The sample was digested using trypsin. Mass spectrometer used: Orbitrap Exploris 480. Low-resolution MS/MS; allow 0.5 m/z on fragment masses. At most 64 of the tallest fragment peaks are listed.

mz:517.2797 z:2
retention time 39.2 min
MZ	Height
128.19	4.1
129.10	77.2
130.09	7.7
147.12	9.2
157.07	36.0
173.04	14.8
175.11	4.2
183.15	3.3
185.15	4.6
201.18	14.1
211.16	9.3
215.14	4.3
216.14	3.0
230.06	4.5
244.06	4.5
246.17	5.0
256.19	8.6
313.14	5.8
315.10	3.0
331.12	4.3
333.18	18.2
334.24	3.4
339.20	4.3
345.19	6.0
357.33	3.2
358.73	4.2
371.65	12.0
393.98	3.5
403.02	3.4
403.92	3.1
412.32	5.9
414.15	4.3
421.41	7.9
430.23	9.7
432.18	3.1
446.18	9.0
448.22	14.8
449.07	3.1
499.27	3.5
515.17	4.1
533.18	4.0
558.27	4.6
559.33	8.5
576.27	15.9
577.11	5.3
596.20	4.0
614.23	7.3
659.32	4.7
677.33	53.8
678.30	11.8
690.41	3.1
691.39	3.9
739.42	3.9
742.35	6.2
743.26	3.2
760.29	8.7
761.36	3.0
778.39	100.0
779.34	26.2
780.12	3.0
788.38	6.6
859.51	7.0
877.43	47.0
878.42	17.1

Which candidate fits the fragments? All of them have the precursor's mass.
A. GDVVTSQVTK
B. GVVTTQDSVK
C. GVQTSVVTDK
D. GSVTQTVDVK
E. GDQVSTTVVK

B, which is GVVTTQDSVK. Per candidate, the matched b and y ions number 4 for A, 13 for B, 3 for C, 5 for D and 6 for E.

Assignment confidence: 99%
Peak annotations: 778.39 = y7; 129.10 = a2; 677.33 = y6; 877.43 = y8; 157.07 = b2; 779.34 = y7 13C; 333.18 = y3; 878.42 = y8 13C; 576.27 = y5; 448.22 = y4; 678.30 = y6 13C; 147.12 = y1; 760.29 = y7-H2O or a8; 256.19 = b3; 559.33 = y5-NH3; 788.38 = b8; 577.11 = y5 13C; 246.17 = y2; 659.32 = y6-H2O; 357.33 = b4; 449.07 = y4 13C